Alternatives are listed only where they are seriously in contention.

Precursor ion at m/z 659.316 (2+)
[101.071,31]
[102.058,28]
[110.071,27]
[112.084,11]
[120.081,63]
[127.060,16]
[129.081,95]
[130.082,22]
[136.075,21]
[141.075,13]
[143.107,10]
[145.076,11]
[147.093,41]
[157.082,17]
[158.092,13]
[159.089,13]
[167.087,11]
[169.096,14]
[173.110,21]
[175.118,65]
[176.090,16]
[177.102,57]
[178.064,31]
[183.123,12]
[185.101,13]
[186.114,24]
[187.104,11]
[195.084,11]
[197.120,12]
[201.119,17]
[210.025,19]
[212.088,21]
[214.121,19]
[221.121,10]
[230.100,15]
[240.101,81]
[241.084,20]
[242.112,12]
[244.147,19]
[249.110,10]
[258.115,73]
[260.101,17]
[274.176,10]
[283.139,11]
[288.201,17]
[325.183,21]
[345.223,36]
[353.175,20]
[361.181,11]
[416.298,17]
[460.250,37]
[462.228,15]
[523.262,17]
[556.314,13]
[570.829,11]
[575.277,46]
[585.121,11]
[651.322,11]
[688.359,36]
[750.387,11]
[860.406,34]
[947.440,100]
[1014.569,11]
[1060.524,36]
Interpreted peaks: 175.12 -> y1, 345.22 -> y3, 460.25 -> y4, 575.28 -> y5, 688.36 -> y6, 860.41 -> y7, 947.44 -> y8, 1060.52 -> y9, 158.09 -> y1-17, 240.10 -> b2-18, 241.08 -> b2-17, 101.07 -> Q immonium
Peptide call: EQISD[+57.0215]IDDAVR
Certainty: 90%
Lower-ranked matches: none close
Elemental formula: C53H88N16O23
Explained intensity: 34%
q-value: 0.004
Protein match: Activated RNA polymerase II transcriptional coactivator p15 (Sub1, P11031)
Protein positions: 115-125
Protein's organism: Mus musculus
Measured neutral mass: 1316.617 Da

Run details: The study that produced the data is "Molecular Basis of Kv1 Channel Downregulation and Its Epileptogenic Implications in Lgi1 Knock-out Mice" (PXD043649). The sample is from Mus musculus. Proteolysis was carried out with trypsin. Spectrometer: Q Exactive.